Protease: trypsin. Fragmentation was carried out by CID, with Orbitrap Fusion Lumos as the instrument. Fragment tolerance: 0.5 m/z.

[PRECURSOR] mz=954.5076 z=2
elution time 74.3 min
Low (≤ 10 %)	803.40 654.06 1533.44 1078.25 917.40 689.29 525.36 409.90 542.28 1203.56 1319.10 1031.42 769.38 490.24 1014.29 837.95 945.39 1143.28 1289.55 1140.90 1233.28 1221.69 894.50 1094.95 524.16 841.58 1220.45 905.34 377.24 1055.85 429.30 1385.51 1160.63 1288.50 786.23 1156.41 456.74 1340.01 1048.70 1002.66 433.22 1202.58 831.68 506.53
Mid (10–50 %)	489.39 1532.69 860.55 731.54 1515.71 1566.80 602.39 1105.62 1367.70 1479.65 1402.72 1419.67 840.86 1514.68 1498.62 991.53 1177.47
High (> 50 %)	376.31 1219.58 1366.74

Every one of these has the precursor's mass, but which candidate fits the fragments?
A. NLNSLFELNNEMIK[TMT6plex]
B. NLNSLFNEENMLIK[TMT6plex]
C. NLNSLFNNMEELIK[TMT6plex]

Answer: C
Ion types: b and y; matched: 13 for A, 15 for B and 21 for C.

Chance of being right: 99%
Fragment ions: 376.31 is y1 | 377.24 is y1 isotope | 429.30 is b4 | 489.39 is y2 | 490.24 is y2 isotope | 524.16 is b5-18 | 525.36 is b5-17 | 542.28 is b5 | 602.39 is y3 | 689.29 is b6 | 731.54 is y4 | 803.40 is b7 | 840.86 is y12^2 | 860.55 is y5 | 917.40 is b8 | 945.39 is precursor-18^2 | 991.53 is y6 | 1031.42 is b9-17 | 1105.62 is y7 | 1160.63 is b10-17 | 1177.47 is b10 | 1202.58 is y8-17 | 1219.58 is y8 | 1220.45 is y8 isotope | 1288.50 is b11-18 | 1289.55 is b11-17 | 1366.74 is y9 | 1367.70 is y9 isotope | 1419.67 is b12 | 1479.65 is y10 | 1514.68 is b13-18 | 1515.71 is b13-17 | 1532.69 is b13 | 1566.80 is y11